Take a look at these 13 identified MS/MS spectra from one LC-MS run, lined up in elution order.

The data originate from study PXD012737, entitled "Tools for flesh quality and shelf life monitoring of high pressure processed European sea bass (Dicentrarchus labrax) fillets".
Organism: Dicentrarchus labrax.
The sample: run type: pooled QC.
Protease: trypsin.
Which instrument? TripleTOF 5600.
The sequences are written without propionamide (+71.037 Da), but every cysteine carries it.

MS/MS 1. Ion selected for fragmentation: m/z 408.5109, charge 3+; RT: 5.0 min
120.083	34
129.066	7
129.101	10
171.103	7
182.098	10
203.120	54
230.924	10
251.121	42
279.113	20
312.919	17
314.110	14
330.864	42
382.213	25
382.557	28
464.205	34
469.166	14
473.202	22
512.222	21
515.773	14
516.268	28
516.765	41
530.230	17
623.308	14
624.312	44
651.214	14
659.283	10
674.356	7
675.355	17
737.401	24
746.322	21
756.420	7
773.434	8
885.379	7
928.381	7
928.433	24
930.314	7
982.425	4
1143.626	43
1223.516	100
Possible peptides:
1. FMQASEDHMK: 0.90
Share of listed intensity explained: 29%; Organism: Dicentrarchus labrax
Peaks accounted for:
a2	251.121
imm F	120.083
y8-H2O 2+	464.205
y8 2+	473.202
y6	746.322
y4-H2O	512.222
b2	279.113
y4	530.230
int SEDH	469.166
y1-H2O	129.101
y5	659.283
y8-NH3	928.381

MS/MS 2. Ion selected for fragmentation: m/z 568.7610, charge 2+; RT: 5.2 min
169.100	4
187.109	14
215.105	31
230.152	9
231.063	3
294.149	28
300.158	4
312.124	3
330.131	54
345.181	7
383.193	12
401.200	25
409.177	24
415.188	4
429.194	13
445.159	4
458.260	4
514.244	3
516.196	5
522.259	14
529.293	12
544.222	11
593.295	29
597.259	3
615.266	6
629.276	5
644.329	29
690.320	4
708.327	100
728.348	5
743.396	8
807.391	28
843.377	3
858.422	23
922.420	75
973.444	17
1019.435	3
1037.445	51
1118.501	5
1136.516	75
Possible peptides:
1. VDDVDALDM(ox)K: 0.99
Share of listed intensity explained: 89%
Peaks accounted for:
y6	708.327
y8	922.420
parent	1136.516
b3	330.131
y9	1037.445
b2	215.105
y6-CH4SO	644.329
y5	593.295
y2	294.149
y7	807.391
y3	409.177
y8-CH4SO	858.422
y9-CH4SO	973.444
y4	522.259
a2	187.109
b4	429.194
b5	544.222
y2-CH4SO	230.152
y7-CH4SO	743.396
b6	615.266
b7	728.348
int DAL	300.158
int DDVD	445.159
y4-CH4SO	458.260
y6-H2O	690.320
int DD	231.063
b8	843.377
b6-H2O	597.259
b3-H2O	312.124
y9-H2O	1019.435

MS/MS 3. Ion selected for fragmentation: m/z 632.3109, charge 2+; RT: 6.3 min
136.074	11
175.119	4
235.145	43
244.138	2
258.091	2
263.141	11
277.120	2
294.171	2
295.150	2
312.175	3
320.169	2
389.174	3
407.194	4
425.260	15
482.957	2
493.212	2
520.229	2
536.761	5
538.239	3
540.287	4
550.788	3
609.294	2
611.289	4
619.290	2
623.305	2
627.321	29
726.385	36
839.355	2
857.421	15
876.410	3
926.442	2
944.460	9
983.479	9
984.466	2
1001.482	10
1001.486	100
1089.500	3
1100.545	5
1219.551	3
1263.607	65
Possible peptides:
1. YVGSMVSDIHR: 0.99
Share of listed intensity explained: 69%; Organism: Dicentrarchus labrax
Peaks accounted for:
parent	1263.607
a2	235.145
y6	726.385
y5	627.321
y7	857.421
y3	425.260
imm Y	136.074
b2	263.141
y9	1001.482
y8	944.460
y9-H2O	983.479
y10	1100.545
y4	540.287
b4	407.194
y1	175.119
y2	312.175
b10	1089.500
b5	538.239
y10 2+	550.788
y2-NH3	295.150
parent-H2O 2+	623.305
b8	839.355
y8-H2O	926.442
b6-H2O	619.290
y9-NH3	984.466
b5-H2O	520.229

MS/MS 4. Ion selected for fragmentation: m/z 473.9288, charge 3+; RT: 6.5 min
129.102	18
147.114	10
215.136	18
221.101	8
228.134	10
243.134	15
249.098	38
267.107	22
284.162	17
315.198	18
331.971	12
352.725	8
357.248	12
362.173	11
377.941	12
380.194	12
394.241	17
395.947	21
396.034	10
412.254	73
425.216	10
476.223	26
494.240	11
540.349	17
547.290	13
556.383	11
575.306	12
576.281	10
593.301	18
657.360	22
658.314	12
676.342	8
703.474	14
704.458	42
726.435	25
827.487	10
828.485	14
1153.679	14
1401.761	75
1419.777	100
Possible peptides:
1. EHINVTWKPPAK: 0.99
Share of listed intensity explained: 52%; Organism: Dicentrarchus labrax
Peaks accounted for:
parent	1419.777
y4	412.254
b2-H2O	249.098
b4-H2O	476.223
y6	726.435
b2	267.107
y1-H2O	129.102
y3	315.198
b5	593.301
y5	540.349
y10	1153.679
b3	380.194
b4	494.240
y1	147.114
b5-NH3	576.281
y7	827.487
b6-H2O	676.342

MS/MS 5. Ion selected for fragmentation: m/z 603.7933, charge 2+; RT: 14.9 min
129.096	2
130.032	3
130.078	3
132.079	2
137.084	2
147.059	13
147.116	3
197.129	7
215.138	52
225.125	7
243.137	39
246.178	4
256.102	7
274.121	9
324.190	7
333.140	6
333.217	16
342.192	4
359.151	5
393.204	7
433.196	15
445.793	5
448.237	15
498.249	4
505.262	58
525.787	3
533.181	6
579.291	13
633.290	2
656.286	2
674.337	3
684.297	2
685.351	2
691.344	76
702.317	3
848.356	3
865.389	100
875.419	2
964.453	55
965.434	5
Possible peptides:
1. ELVCWGDSVK: 0.99
Share of listed intensity explained: 81%; Organism: Dicentrarchus labrax
Peaks accounted for:
y7	865.389
y6	691.344
y5	505.262
y8	964.453
a2	215.138
b2	243.137
y3	333.217
y7 2+	433.196
y4	448.237
int VC	274.121
b2-H2O	225.125
b3-H2O	324.190
int CWGD	533.181
y2	246.178
a5	674.337
b5	702.317
y7-NH3	848.356

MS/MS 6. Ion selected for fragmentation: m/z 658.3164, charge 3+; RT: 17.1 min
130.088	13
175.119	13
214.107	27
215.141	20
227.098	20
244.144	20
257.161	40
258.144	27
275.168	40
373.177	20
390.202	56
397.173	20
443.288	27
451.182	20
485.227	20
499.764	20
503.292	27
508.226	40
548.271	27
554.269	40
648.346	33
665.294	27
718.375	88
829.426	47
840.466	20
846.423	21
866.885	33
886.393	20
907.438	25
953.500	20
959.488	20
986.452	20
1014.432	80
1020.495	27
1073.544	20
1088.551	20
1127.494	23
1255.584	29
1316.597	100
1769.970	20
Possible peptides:
1. FSHCIPEELQSQIDQK: 0.90
Share of listed intensity explained: 38%; Organism: Dicentrarchus labrax
Peaks accounted for:
y6	718.375
b8	1014.432
y3	390.202
y2-H2O	257.161
y2	275.168
b10	1255.584
y2-NH3	258.144
y4	503.292
y7	846.423
y3-NH3	373.177
y9	1088.551
y1-NH3	130.088

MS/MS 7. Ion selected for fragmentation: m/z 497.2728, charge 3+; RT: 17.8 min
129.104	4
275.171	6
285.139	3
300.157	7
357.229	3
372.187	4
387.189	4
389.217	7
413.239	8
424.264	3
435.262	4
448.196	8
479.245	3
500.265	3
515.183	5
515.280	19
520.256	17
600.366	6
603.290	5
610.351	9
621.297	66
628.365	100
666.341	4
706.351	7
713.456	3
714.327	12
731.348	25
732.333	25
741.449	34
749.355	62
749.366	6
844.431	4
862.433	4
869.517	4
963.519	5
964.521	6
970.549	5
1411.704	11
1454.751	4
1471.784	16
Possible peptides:
1. KSLGELIQTMNGAK: 0.99
Share of listed intensity explained: 70%; Organism: Dicentrarchus labrax
Peaks accounted for:
b6	628.365
y6	621.297
b7	741.449
y7-NH3	732.333
y7-H2O	731.348
b5	515.280
y5	520.256
b6-H2O	610.351
int LGEL	413.239
y4	389.217
int LGE	300.157
y7	749.366
a6	600.366
y3	275.171
y6-H2O	603.290
b9	970.549
b8 2+	435.262
b8	869.517
y4-NH3	372.187
y8-H2O	844.431
int SLGE	387.189
y8	862.433
a7	713.456

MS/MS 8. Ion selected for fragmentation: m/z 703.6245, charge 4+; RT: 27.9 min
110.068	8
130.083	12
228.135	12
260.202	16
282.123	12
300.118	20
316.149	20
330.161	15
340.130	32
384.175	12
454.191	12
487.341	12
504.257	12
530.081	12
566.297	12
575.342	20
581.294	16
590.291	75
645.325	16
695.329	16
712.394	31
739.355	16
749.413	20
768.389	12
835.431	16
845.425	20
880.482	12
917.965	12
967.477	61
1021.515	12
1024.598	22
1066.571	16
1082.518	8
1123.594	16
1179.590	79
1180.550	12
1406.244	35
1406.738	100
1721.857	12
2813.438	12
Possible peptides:
1. INMAHLCIVGSHAVNGVAQIHSDILK: 0.90
Share of listed intensity explained: 40%
Peaks accounted for:
parent 2+ 13C	1406.738
b8	967.477
parent 2+	1406.244
y6	712.394
y9	1024.598
int SDI	316.149
y5	575.342
b9	1066.571
b10	1123.594
b2	228.135
int GSH	282.123
int NMAH	454.191

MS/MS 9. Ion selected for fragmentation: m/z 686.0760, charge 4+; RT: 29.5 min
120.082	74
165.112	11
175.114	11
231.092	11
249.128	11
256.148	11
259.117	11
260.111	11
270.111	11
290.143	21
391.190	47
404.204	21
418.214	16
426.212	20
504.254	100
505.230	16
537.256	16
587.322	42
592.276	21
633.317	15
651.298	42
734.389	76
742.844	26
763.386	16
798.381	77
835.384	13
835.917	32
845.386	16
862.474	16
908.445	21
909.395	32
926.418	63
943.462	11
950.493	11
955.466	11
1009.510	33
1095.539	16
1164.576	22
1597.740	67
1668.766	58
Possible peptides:
1. RM(ox)EAPPHIFSVSDNAFQFM(ox)LTDR: 0.90
Share of listed intensity explained: 39%
Peaks accounted for:
y6	798.381
imm F	120.082
b14	1597.740
b15	1668.766
y3	391.190
y8-CH4SO	1009.510
b10-H2O	1164.576
y2	290.143
y8 2+	537.256
b9	1095.539
b7	835.384

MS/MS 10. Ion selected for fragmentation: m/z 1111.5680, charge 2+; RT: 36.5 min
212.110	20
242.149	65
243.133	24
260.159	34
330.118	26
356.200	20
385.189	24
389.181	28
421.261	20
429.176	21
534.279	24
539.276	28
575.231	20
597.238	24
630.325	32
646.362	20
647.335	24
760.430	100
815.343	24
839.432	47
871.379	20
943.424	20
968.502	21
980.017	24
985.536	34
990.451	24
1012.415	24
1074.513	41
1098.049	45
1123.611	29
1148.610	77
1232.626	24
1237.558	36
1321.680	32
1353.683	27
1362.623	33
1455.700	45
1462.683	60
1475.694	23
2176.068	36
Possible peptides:
1. KYQLNLPQYPDTDCVLQL: 0.90
Share of listed intensity explained: 44%; Organism: Dicentrarchus labrax
Peaks accounted for:
b6	760.430
b9	1148.610
y2-H2O	242.149
y12	1462.683
y9	1074.513
y10	1237.558
y2	260.159
b8	985.536
b5-NH3	630.325
int PQY	389.181
y2-NH3	243.133
b8-NH3	968.502
y5	646.362

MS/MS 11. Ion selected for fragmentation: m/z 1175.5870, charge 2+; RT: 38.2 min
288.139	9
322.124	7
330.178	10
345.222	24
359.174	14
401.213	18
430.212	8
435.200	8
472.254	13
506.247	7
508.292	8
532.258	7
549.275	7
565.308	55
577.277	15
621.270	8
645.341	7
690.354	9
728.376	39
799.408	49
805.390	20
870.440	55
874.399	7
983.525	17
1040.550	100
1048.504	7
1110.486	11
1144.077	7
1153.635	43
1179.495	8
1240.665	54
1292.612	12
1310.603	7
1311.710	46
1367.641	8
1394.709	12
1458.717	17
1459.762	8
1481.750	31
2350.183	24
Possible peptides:
1. LAACFLDSM(ox)ASLGLAAYGYGIR: 0.98
Share of listed intensity explained: 76%
Peaks accounted for:
y10	1040.550
y8	870.440
y5	565.308
y12	1240.665
y7	799.408
y13	1311.710
y11	1153.635
y6	728.376
y3	345.222
b7	805.390
y9	983.525
y14	1458.717
b5	577.277
b12-H2O	1292.612
b10	1110.486
b6	690.354
b13	1367.641
b11-H2O	1179.495
b4	430.212
y4	508.292
int CF	322.124
b8-H2O	874.399
b12	1310.603

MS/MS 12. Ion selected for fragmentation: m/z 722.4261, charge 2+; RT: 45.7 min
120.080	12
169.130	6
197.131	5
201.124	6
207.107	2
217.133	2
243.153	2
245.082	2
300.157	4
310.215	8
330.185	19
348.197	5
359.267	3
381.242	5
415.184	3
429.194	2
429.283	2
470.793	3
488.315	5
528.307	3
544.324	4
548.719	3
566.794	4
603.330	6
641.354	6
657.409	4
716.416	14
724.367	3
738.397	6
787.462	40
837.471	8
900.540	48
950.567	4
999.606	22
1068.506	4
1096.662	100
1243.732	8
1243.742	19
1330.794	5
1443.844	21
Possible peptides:
1. LSFPVIAIDEVLK: 0.99
Share of listed intensity explained: 77%
Peaks accounted for:
y10	1096.662
y8	900.540
y7	787.462
y9	999.606
parent	1443.844
b3-H2O	330.185
y6	716.416
imm F	120.080
y11	1243.732
int PVI	310.215
b2	201.124
y5	603.330
y4	488.315
int PV	197.131
b3	348.197
b6	657.409
int AID	300.157
y3	359.267

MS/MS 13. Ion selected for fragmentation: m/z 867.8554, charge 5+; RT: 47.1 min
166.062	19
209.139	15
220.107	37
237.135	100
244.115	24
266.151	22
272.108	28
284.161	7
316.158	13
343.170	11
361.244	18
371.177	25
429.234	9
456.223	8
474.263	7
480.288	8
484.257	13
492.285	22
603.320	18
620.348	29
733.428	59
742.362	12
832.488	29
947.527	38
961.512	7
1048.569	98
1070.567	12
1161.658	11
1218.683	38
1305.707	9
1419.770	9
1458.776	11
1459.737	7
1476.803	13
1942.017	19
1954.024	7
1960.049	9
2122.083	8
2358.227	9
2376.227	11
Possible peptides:
1. VHPVSTLVQGM(ox)HGVKDEVFLSVPCVLGNSGLTDVIQMTLK: 0.90
Share of listed intensity explained: 79%; Organism: Dicentrarchus labrax
Peaks accounted for:
b2	237.135
y9	1048.569
y6	733.428
y8	947.527
y11	1218.683
y5	620.348
y7	832.488
int PC	272.108
int VPC	371.177
int PVS-H2O	266.151
y4	492.285
y18-H2O	1942.017
y3	361.244
b6-H2O	603.320
a2	209.139
int PCVL	484.257
y10	1161.658
b14	1458.776
b22	2376.227
int LTDV	429.234
y12	1305.707
b22-H2O	2358.227
y13	1419.770
y18	1960.049
y14-NH3	1459.737
int PVS	284.161
y8 2+	474.263